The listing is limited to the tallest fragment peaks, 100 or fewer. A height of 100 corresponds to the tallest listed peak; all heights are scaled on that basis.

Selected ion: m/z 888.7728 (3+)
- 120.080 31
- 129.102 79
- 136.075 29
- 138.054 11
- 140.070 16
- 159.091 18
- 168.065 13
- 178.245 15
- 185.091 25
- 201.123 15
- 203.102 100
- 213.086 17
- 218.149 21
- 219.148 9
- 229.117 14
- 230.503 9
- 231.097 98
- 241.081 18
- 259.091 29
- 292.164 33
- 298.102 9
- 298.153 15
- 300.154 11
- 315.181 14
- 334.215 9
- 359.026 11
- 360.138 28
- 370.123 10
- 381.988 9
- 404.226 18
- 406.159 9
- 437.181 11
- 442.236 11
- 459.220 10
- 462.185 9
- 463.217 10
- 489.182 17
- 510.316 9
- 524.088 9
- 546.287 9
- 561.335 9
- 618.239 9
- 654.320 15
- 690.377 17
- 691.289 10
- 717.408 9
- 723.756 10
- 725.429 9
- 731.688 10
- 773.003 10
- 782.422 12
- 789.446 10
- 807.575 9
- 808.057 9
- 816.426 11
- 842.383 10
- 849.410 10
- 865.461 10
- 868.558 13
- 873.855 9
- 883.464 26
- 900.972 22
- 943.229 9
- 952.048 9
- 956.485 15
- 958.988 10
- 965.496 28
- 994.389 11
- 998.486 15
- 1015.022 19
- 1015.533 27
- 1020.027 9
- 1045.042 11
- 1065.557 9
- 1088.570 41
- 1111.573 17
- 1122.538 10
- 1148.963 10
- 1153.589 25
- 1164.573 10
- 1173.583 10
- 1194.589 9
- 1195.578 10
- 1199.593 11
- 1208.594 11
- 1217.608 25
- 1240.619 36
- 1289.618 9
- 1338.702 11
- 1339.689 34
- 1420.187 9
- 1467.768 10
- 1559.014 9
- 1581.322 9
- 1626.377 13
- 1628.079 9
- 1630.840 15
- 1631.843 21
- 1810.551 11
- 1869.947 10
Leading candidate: TEEEFVEGIYKVEIDTKSYWKA
Assignment confidence: 0.99
Modified residues: none; Calculated mass: 2663.3007 Da; Error: -1.5 ppm; Matched intensity: 57%; Source protein: Transthyretin (TTR, P02766); Protein's organism: Homo sapiens
What each peak is:
m/z 120.08: imm. F
m/z 136.08: imm. Y
m/z 159.09: imm. W
m/z 201.12: y2-NH3
m/z 203.10: a2
m/z 213.09: b2-H2O
m/z 218.15: y2
m/z 229.12: int(VE)
m/z 231.10: b2
m/z 241.08: int(EE-H2O)
m/z 259.09: int(EE)
m/z 292.16: int(YK)
m/z 300.15: int(EGI)
m/z 315.18: int(WK)
m/z 360.14: b3
m/z 404.23: y3
m/z 406.16: int(EEF)
m/z 437.18: int(SYW)
m/z 442.24: y7²⁺
m/z 463.22: int(EGIY)
m/z 489.18: b4
m/z 618.24: b5-H2O
m/z 654.32: y5
m/z 782.42: y6
m/z 865.46: y7-H2O
m/z 883.46: y7
m/z 900.97: y15²⁺
m/z 956.49: y16-H2O²⁺
m/z 965.50: y16²⁺
m/z 998.49: y8
m/z 1015.02: y17²⁺
m/z 1088.57: y18²⁺
m/z 1111.57: y9
m/z 1122.54: b19-NH3²⁺
m/z 1208.59: y20-H2O²⁺
m/z 1217.61: y20²⁺
m/z 1240.62: y10
m/z 1339.69: y11
m/z 1467.77: y12
m/z 1630.84: y13
m/z 1631.84: y13 isotope

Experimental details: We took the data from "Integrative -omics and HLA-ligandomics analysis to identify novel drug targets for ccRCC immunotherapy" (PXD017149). The sample comes from Homo sapiens. The sample: material: tumor tissue; clinical group: clear cell renal cell carcinoma; extract: HLA class II peptides (Tü39 and L243 immunoprecipitation). No protease was used to prepare these peptides. The spectra come from LTQ Orbitrap, and fragmentation was by HCD.